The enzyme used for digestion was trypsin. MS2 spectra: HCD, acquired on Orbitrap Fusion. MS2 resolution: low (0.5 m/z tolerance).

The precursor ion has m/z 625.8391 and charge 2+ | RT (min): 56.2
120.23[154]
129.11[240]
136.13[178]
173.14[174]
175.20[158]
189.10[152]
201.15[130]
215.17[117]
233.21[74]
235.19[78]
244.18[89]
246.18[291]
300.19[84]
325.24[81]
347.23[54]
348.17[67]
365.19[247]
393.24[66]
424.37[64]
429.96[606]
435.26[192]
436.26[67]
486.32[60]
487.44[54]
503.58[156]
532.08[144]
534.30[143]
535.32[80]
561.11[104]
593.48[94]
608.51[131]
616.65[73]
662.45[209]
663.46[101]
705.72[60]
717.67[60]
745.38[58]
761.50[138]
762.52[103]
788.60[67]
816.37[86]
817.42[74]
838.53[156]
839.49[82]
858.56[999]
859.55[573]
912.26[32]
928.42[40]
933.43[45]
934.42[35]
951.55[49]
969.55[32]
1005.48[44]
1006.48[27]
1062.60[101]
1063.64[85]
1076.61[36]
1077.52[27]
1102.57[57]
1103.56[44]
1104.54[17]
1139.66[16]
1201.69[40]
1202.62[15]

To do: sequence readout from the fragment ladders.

For precursor m/z 625.8391 and charge 2+: neutral mass 1249.664 Da.

Reading the y ions from the C-terminus, with water plus a proton (19.018) as the start:
y1 175.20: +156.18 = R
y3 435.26: +260.06 = perhaps E + M, or F + L/I, or L/I + M(+15.99), or P + Y (order unknown)
y4 534.30: +99.04 = V
y5 662.45: +128.15 = K/Q
y6 761.50: +99.05 = V
y7 858.56: +97.06 = P
y8 1005.48: +146.92 = F
y9 1062.60: +57.12 = G
What remains between the final y ion and the whole peptide (MH+)? 188.07 = perhaps G + M, or S + T (order unknown)

b series | from N-terminus | start H+ (1.007):
b2 189.10: +188.09 = perhaps G + M, or S + T (order unknown)
b3 246.18: +57.08 = G
b4 393.24: +147.06 = F
b 816.37: +423.13 = residues not identified by this step
b 1076.61: +260.24 = perhaps E + M, or F + L/I, or L/I + M(+15.99), or P + Y (order unknown)
MH+ minus water minus the last b ion: 156.05 = R

These singly charged ions give only part of the sequence: {188.09}GFPV(K/Q)V{260.24}R.

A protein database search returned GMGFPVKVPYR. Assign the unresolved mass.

GM accounts for the 188.09 gap (calc. 188.062).
PY accounts for the 260.24 gap (calc. 260.116).
Its calculated mass is 1249.664 Da, and the precursor gives 1249.664.

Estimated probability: 0.99
Annotation: y_7 at 858.56, y_7(2+) at 429.96, y_7 M+1 at 859.55, b_3 at 246.18, a_4 at 365.19, y_5 at 662.45, y_3 at 435.26, Y immonium at 136.13, y_1 at 175.20, y_8(2+) at 503.58, F immonium at 120.23, b_2 at 189.10, y_9(2+) at 532.08, y_4 at 534.30, y_6 at 761.50, y_9 at 1062.60, y_5 M+1 at 663.46, b_8 at 816.37, y_9 M+1 at 1063.64, y_3 M+1 at 436.26, b_4 at 393.24, y_8 at 1005.48, b_10 at 1076.61, b_10 M+1 at 1077.52, y_8 M+1 at 1006.48